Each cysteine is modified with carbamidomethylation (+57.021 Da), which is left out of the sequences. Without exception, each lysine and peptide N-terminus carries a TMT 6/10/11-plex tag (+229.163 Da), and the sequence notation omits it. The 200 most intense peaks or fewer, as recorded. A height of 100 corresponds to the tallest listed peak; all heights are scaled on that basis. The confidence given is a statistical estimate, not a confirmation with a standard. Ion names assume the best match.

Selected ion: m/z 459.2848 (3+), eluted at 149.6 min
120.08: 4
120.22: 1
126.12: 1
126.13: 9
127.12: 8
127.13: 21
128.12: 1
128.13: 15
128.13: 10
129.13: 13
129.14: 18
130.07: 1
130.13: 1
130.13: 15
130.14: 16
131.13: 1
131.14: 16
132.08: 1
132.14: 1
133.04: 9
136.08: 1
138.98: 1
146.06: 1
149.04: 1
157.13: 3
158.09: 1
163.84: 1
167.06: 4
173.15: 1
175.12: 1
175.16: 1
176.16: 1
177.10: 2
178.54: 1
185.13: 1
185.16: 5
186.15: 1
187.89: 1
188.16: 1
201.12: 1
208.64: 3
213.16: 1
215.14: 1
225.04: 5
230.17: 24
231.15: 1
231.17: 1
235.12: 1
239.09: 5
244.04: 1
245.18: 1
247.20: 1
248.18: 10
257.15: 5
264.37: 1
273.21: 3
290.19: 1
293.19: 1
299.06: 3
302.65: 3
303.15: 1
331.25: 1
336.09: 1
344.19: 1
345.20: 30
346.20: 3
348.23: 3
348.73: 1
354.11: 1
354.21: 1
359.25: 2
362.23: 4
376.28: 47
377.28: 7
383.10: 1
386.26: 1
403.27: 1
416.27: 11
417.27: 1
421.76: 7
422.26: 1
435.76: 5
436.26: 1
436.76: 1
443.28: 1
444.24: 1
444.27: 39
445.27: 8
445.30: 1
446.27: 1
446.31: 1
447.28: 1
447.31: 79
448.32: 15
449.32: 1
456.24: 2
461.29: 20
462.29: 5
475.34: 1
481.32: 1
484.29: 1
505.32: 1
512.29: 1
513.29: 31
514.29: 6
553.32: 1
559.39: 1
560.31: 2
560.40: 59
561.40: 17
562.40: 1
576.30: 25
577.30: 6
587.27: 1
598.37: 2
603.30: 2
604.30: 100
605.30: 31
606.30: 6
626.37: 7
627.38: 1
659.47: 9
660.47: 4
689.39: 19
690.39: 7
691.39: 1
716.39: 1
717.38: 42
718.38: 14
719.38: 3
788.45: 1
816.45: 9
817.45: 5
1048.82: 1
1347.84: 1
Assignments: 126.12 [tag reporter]; 126.13 [tag reporter]; 127.12 [tag reporter]; 127.13 [tag reporter]; 128.12 [tag reporter]; 128.13 [tag reporter]; 128.13 [tag reporter]; 129.13 [tag reporter]; 129.14 [tag reporter]; 130.13 [tag reporter]; 130.13 [tag reporter]; 130.14 [tag reporter]; 131.13 [tag reporter]; 131.14 [tag reporter]; 132.14 [tag reporter iso1]; 133.04 [C(cam) immonium]; 157.13 [int LA-CO]; 185.13 [int LA]; 185.16 [int IV-CO]; 213.16 [int IV]; 230.17 [whole tag]; 231.17 [whole tag iso1]; 345.20 [b1]; 346.20 [b1 iso1]; 359.25 [y1-NH3]; 376.28 [y1]; 377.28 [y1 iso1]; 416.27 [a2]; 417.27 [a2 iso1]; 444.27 [b2]; 445.27 [b2 iso1]; 446.27 [b2 iso2]; 447.31 [y2]; 448.32 [y2 iso1]; 449.32 [y2 iso2]; 560.40 [y3]; 561.40 [y3 iso1]; 562.40 [y3 iso2]; 576.30 [a3]; 577.30 [a3 iso1]; 604.30 [b3]; 605.30 [b3 iso1]; 606.30 [b3 iso2]; 659.47 [y4]; 660.47 [y4 iso1]; 689.39 [a4]; 690.39 [a4 iso1]; 691.39 [a4 iso2]; 717.38 [b4]; 718.38 [b4 iso1]; 719.38 [b4 iso2]; 788.45 [a5]; 816.45 [b5]; 817.45 [b5 iso1]
First choice: DVCIVLAK, high, 99%
Modifications: only the fixed ones
Formula: C56[13C]8H112N12[15N]2O16S
Monoisotopic mass: 1374.8311 Da
Backbone bonds with an ion: 7 of 7
Source protein: Charged multivesicular body protein 3 (CHMP3, Q9Y3E7)
Measured neutral mass: 1374.833 Da
Order not fixed by the main ion series: none

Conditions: The sample was taken from Homo sapiens. Sample conditions: material: lung tissue; clinical group: never-smoker lung adenocarcinoma without EGFR or ALK alteration; extract: tryptic peptides, high-pH reversed-phase fraction, global proteome; fraction: 12. The proteins had been digested by trypsin. Tandem mass spectra were obtained on Q Exactive by means of HCD fragmentation.